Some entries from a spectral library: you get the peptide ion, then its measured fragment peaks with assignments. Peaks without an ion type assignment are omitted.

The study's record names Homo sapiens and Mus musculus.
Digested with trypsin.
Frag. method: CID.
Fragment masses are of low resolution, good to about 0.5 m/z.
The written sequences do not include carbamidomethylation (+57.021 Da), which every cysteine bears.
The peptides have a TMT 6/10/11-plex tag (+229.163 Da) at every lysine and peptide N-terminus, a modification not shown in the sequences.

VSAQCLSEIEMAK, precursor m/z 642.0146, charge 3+
674.0 : 100.0 b10^2+
739.4 : 92.2 b11^2+
774.6 : 87.4 b12^2+
376.1 : 61.4 y1
447.1 : 43.0 y2
609.7 : 31.0 b9^2+
578.2 : 20.0 y3
707.3 : 18.8 y4
377.0 : 12.1 y1 iso1
543.9 : 12.0 b8-H2O^2+
552.8 : 8.5 b8^2+
888.3 : 8.2 b6
1104.4 : 8.1 b8
448.2 : 7.8 y2 iso1
719.3 : 6.1 y10^2+
708.4 : 5.7 y4 iso1
579.3 : 4.3 y3 iso1
820.3 : 3.4 y5
635.9 : 3.2 parent-H2O^3+
889.4 : 3.2 b6 iso1
1105.5 : 2.9 b8 iso1
615.1 : 2.9 b4
429.1 : 2.7 y2-H2O
Confidence: confident